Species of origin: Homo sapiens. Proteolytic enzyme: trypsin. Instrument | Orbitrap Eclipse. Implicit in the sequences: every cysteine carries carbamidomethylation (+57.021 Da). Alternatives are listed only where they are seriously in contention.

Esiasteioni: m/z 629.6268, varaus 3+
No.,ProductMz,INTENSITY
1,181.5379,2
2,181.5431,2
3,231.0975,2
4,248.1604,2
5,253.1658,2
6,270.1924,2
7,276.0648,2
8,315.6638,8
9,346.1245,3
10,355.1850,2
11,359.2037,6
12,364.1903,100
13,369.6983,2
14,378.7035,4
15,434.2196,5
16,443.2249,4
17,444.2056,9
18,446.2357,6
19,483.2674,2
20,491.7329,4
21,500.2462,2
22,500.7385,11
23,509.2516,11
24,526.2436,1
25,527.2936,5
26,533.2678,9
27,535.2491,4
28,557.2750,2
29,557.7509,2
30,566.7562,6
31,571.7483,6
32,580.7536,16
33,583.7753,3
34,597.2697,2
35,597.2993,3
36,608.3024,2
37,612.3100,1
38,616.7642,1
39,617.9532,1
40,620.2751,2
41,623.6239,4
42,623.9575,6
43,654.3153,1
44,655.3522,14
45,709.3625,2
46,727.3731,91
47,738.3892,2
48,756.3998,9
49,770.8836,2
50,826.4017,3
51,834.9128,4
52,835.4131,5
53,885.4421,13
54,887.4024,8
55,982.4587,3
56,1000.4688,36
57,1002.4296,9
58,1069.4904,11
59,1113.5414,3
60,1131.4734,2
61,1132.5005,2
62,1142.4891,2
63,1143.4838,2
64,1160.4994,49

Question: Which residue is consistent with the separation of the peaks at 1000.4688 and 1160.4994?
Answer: The spacing of 160.0306 matches cysteine (C) with carbamidomethylation, whose residue mass is 160.0306.

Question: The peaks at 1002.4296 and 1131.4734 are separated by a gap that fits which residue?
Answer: The gap equals 129.0438 and corresponds to glutamate (E), which has a residue mass of 129.0426.

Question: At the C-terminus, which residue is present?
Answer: Arginine, symbol R.

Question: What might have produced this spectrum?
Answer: IRQEQTEDCPPSSPSR [very high]

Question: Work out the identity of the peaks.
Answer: 359.20 -> y(3) +PSR, 446.24 -> y(4) +S, 533.27 -> y(5) +S, 315.66 -> y(6)^2+ +P, 727.37 -> y(7) +P, 364.19 -> y(7)^2+, 887.40 -> y(8) +C, 444.21 -> y(8)^2+, 1002.43 -> y(9) +D, 1131.47 -> y(10) +E, 616.76 -> y(11)^2+ +T, 270.19 -> b(2) +IR, 527.29 -> b(4) +QE, 655.35 -> b(5) +Q, 756.40 -> b(6) +T, 378.70 -> b(6)^2+, 885.44 -> b(7) +E, 443.22 -> b(7)^2+, 1000.47 -> b(8) +D, 500.74 -> b(8)^2+, 1160.50 -> b(9) +C, 580.75 -> b(9)^2+, 612.31 -> y(6)-18, 709.36 -> y(7)-18, 355.19 -> y(7)-18^2+, 253.17 -> b(2)-17, 738.39 -> b(6)-18, 369.70 -> b(6)-18^2+, 434.22 -> b(7)-18^2+, 982.46 -> b(8)-18, 491.73 -> b(8)-18^2+, 1142.49 -> b(9)-18, 1143.48 -> b(9)-17, 571.75 -> b(9)-18^2+, 620.28 -> b(10)-18^2+, 1132.50 -> a(9), 623.62 -> p-18^3+, 623.96 -> p-17^3+, 231.10 -> int(TE), 276.06 -> int(DC), 346.12 -> int(TED)

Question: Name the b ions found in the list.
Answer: b2, b4, b5, b6, b7, b8 and b9.